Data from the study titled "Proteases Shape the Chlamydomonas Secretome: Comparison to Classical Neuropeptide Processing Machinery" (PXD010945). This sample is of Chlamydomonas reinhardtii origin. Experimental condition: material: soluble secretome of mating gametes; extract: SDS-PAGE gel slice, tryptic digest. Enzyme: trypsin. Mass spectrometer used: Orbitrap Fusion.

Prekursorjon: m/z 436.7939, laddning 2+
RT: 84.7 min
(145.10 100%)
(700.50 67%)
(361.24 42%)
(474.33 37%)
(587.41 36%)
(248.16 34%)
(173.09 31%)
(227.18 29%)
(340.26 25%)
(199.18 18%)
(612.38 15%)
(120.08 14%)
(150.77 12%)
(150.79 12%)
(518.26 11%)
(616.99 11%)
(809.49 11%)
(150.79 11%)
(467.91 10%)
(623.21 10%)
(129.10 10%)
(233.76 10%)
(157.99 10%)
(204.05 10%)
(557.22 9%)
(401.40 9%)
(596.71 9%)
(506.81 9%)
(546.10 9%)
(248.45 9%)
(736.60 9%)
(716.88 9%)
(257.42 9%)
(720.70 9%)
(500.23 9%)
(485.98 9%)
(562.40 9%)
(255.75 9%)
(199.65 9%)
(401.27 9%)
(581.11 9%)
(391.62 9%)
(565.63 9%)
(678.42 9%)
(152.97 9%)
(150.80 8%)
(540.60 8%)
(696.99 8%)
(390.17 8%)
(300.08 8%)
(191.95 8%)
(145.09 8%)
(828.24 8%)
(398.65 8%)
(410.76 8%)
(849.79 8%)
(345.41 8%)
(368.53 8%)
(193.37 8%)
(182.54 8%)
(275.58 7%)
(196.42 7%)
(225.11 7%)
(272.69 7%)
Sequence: TALLLLTK (0.99)
Mods: none | Chemical formula: C41H77N9O11 | Calculated monoisotopic mass: 871.5743 Da | Measured neutral mass: 871.573 Da
Ions assigned:
129.10,y1-H2O+
145.10,a2+
173.09,b2+
248.16,y2+
340.26,LLL internal
361.24,y3+
474.33,y4+
587.41,y5+
700.50,y6+